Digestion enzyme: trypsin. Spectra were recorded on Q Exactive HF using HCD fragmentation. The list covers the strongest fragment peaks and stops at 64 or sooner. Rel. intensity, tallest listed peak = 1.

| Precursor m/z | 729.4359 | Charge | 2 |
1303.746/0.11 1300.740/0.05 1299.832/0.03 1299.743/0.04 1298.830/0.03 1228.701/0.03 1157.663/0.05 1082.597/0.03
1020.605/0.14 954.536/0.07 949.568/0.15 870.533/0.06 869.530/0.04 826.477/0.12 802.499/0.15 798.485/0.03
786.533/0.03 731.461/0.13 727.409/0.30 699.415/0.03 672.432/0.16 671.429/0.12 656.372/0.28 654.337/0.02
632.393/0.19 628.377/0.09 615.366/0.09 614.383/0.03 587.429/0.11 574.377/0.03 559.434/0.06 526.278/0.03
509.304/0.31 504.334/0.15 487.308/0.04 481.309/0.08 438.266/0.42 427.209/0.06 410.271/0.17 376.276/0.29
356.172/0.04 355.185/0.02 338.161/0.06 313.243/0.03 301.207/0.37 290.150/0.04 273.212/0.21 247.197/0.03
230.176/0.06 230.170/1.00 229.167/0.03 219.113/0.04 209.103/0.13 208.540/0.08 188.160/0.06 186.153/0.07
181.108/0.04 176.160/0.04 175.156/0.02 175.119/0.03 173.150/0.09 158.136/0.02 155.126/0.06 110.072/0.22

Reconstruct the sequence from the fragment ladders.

Taking the precursor at m/z 729.4359 with its charge of 2+, we get a neutral mass of 1456.857 Da.

y series, read from the C-terminus, beginning at water plus a proton (19.018):
y1 376.276: +357.258 = K(+229.16)
y2 504.334: +128.058 = Q
y3 632.393: +128.059 = Q
y4 731.461: +99.068 = V
y5 802.499: +71.038 = A
y6 949.568: +147.069 = F
y7 1020.605: +71.037 = A
y8 1157.663: +137.058 = H
End of the y ladder to MH+: 300.20 = A with the terminal +229.16

b series, N-terminal end first, starting from the mass of a proton (1.007):
b1 301.207: +300.200 = A with the terminal +229.16
b2 438.266: +137.059 = H
b3 509.304: +71.038 = A
b4 656.372: +147.068 = F
b5 727.409: +71.037 = A
b6 826.477: +99.068 = V
b7 954.536: +128.059 = Q
b8 1082.597: +128.061 = Q
From the last b ion to the whole peptide (MH+ - H2O): 357.26 = K(+229.16)

Assigned peptide [+229.1629]-AHAFAVQQK[+229.1629], theoretical mass 1456.856 Da.

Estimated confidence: near certain
Peaks accounted for: 110.072 (imm. H), 181.108 (int HA-CO), 209.103 (int HA), 219.113 (int AF), 230.170 (whole tag), 273.212 (a1), 290.150 (int AFA), 301.207 (b1), 356.172 (int HAF), 376.276 (y1), 410.271 (a2), 427.209 (int HAFA), 438.266 (b2), 481.309 (a3), 487.308 (y2-NH3), 504.334 (y2), 509.304 (b3), 614.383 (y3-H2O), 615.366 (y3-NH3), 628.377 (a4), 632.393 (y3), 656.372 (b4), 699.415 (a5), 727.409 (b5), 731.461 (y4), 798.485 (a6), 802.499 (y5), 826.477 (b6), 949.568 (y6), 954.536 (b7), 1020.605 (y7), 1082.597 (b8), 1157.663 (y8)